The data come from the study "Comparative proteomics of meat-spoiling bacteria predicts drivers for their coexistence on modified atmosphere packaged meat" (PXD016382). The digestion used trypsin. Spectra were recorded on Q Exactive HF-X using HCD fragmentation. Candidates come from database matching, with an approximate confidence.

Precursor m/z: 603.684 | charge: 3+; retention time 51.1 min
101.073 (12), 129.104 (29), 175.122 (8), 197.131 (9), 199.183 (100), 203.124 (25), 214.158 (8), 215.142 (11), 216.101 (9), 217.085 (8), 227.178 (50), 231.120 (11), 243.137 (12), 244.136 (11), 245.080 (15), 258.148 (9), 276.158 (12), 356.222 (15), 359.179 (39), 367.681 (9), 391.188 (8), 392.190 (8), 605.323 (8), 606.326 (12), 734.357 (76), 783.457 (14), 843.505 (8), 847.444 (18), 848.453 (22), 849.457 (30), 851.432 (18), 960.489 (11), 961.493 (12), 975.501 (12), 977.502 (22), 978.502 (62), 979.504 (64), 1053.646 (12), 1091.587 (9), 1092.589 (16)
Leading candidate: KDPETGKPIVEVILDR, probability 90%
Molecular formula: C80H137N21O26
Share of listed intensity explained: 5%
Bond coverage: 4 of 15
Source protein: 6-phosphogluconate dehydrogenase, decarboxylating (gndA, A0AAW9K7Q2)
Position in protein: 243-258
Organism: Carnobacterium maltaromaticum
Stretches of unproven order: K1-D2, P3-K7, P8-I9, V10-D15
Fragment annotation:
175.122 y1
783.457 y14²⁺
843.505 y7
1053.646 y9